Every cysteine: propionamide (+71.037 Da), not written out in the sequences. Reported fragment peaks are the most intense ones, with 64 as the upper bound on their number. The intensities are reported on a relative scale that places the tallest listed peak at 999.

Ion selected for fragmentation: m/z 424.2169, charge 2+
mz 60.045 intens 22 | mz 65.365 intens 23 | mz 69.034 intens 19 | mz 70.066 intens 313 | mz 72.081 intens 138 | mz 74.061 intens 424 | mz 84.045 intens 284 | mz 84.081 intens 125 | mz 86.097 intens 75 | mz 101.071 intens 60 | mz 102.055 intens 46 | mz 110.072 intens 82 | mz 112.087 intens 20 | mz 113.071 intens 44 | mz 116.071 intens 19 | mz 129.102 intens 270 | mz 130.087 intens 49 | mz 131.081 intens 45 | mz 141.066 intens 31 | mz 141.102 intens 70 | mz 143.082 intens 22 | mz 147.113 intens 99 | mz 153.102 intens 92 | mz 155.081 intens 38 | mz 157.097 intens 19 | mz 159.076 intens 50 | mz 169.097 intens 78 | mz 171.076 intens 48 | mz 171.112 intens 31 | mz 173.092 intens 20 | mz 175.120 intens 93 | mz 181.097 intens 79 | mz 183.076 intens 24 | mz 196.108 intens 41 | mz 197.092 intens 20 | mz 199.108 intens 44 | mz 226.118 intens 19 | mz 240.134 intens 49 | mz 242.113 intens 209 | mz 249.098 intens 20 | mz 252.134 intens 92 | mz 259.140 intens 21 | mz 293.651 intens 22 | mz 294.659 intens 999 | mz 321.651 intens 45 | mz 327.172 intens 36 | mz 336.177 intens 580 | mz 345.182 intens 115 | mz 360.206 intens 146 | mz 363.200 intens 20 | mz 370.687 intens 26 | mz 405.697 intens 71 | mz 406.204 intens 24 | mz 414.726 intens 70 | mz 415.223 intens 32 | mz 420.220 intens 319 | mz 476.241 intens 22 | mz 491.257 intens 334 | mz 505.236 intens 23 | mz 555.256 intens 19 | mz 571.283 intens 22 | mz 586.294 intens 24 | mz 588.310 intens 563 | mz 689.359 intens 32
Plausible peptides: {"ASTPAGSTR": "almost certain, 99%"}
Elemental formula: C33H58N12O14
Precursor error: -0.4 ppm
Taxon: Bos taurus
Marked peaks:
mz 60.045 intens 22 (immonium S) | mz 65.365 intens 23 (unknown) | mz 69.034 intens 19 (unknown) | mz 70.066 intens 313 (immonium P) | mz 72.081 intens 138 (unknown) | mz 74.061 intens 424 (immonium T) | mz 84.045 intens 284 (unknown) | mz 84.081 intens 125 (unknown) | mz 86.097 intens 75 (unknown) | mz 101.071 intens 60 (unknown) | mz 102.055 intens 46 (unknown) | mz 110.072 intens 82 (unknown) | mz 112.087 intens 20 (immonium R-NH3) | mz 113.071 intens 44 (unknown) | mz 116.071 intens 19 (unknown) | mz 129.102 intens 270 (unknown) | mz 130.087 intens 49 (unknown) | mz 131.081 intens 45 (a2) | mz 141.066 intens 31 (b2-H2O) | mz 141.102 intens 70 (internal PA-CO) | mz 143.082 intens 22 (unknown) | mz 147.113 intens 99 (unknown) | mz 153.102 intens 92 (unknown) | mz 155.081 intens 38 (unknown) | mz 157.097 intens 19 (unknown) | mz 159.076 intens 50 (b2) | mz 169.097 intens 78 (internal PA) | mz 171.076 intens 48 (unknown) | mz 171.112 intens 31 (internal TP-CO) | mz 173.092 intens 20 (unknown) | mz 175.120 intens 93 (y1) | mz 181.097 intens 79 (internal TP-H2O) | mz 183.076 intens 24 (unknown) | mz 196.108 intens 41 (unknown) | mz 197.092 intens 20 (unknown) | mz 199.108 intens 44 (internal TP) | mz 226.118 intens 19 (internal PAG) | mz 240.134 intens 49 (unknown) | mz 242.113 intens 209 (b3-H2O) | mz 249.098 intens 20 (unknown) | mz 252.134 intens 92 (unknown) | mz 259.140 intens 21 (y2-NH3) | mz 293.651 intens 22 (unknown) | mz 294.659 intens 999 (y6(2+)) | mz 321.651 intens 45 (unknown) | mz 327.172 intens 36 (unknown) | mz 336.177 intens 580 (y7-H2O(2+)) | mz 345.182 intens 115 (y7(2+)) | mz 360.206 intens 146 (unknown) | mz 363.200 intens 20 (y3) | mz 370.687 intens 26 (unknown) | mz 405.697 intens 71 (unknown) | mz 406.204 intens 24 (unknown) | mz 414.726 intens 70 (unknown) | mz 415.223 intens 32 (unknown) | mz 420.220 intens 319 (y4) | mz 476.241 intens 22 (unknown) | mz 491.257 intens 334 (y5) | mz 505.236 intens 23 (unknown) | mz 555.256 intens 19 (unknown) | mz 571.283 intens 22 (y6-NH3) | mz 586.294 intens 24 (unknown) | mz 588.310 intens 563 (y6) | mz 689.359 intens 32 (y7)

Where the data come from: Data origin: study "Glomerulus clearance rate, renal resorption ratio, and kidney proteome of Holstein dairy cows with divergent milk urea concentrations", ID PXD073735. In terms of species, the sample is from Bos taurus. Conditions of this sample: strain: German Holstein; material: kidney cortex and medulla; medium: total mixed ration, 15% crude protein. Protease for the digest: trypsin. The spectra were recorded on Q Exactive HF.